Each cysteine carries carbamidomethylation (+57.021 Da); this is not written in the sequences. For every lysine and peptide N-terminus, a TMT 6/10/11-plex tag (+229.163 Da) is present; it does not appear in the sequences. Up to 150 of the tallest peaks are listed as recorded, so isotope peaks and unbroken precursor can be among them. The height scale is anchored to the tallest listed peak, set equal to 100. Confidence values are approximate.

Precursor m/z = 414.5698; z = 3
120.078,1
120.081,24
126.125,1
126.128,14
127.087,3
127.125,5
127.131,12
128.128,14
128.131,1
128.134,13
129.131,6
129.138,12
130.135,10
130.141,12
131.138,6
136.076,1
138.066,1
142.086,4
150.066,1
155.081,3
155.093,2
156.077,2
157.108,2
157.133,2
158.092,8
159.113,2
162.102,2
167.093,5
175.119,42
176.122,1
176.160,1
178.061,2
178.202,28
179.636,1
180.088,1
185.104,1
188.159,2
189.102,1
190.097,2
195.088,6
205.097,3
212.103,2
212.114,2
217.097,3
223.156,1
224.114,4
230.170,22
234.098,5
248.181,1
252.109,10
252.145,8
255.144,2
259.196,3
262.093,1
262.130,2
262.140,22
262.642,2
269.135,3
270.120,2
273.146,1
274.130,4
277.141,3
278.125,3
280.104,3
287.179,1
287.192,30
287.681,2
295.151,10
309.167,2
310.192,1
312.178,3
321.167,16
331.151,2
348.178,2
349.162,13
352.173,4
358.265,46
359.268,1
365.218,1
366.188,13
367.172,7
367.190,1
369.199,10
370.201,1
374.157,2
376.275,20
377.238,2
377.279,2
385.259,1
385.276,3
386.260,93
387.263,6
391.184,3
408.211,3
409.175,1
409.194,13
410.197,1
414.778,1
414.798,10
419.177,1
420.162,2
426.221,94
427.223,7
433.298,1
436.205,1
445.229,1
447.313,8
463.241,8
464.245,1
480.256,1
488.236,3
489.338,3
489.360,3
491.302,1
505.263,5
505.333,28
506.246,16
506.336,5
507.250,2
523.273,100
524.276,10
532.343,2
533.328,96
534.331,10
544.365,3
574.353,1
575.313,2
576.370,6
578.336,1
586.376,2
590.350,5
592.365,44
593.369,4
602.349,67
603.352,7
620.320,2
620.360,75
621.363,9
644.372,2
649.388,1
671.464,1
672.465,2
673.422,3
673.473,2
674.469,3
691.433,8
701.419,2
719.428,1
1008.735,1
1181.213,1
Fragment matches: 175.12 y1 +R, 312.18 y2 +H, 369.20 y3 +G, 185.10 y3(2+), 426.22 y4 +G, 523.27 y5 +P, 262.14 y5(2+), 287.19 b1 +G, 386.26 b2 +V, 533.33 b3 +F, 620.36 b4 +S, 719.43 b5 +V, 157.11 y1-H2O, 158.09 y1-NH3, 295.15 y2-NH3, 352.17 y3-NH3, 408.21 y4-H2O, 409.19 y4-NH3, 506.25 y5-NH3, 602.35 b4-H2O, 701.42 b5-H2O, 259.20 a1, 358.27 a2, 505.33 a3, 592.37 a4, 691.43 a5, 127.09 int. PG-CO, 155.08 int. PG, 167.09 int. GH-CO, 195.09 int. GH, 212.10 int. PGG, 252.11 int. GGH, 349.16 int. PGGH, 120.08 Imm-F, 230.17 tag ion, 126.13 reporter ion, 126.13 reporter ion, 127.13 reporter ion, 127.13 reporter ion, 128.13 reporter ion, 128.13 reporter ion, 128.13 reporter ion, 129.13 reporter ion, 129.14 reporter ion, 130.14 reporter ion, 130.14 reporter ion, 131.14 reporter ion, 176.12 y1 iso1, 262.64 y5(2+) iso1, 359.27 a2 iso1, 370.20 y3 iso1, 387.26 b2 iso1, 410.20 y4-NH3 iso1, 427.22 y4 iso1, 506.34 a3 iso1, 507.25 y5-NH3 iso1, 524.28 y5 iso1, 534.33 b3 iso1, 593.37 a4 iso1, 603.35 b4-H2O iso1, 621.36 b4 iso1
Candidate peptides:
* GVFSVPGGHR: 0.99
PTMs: only the fixed ones
Molecular formula: C53[13C]4H89N16[15N]O14
Mass error: -0.3 ppm
Bond coverage: 9 of 9
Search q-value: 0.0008
Source protein: Guanylate-binding protein 7 (Gbp7, Q91Z40)
Location: 424-433
Neutral mass: 1240.688 Da

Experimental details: The analysed material came from Mus musculus. Experimental condition: run type: fraction series; material: liver; genotype: Hlcs floxed; time: 24 h fasted; tmt mix: eGFP-injected control and iCre-injected Hlcs liver knockout; fraction: 7. Peptides were generated by digestion with trypsin. Fragmentation was carried out by HCD, with Orbitrap Fusion Lumos as the instrument.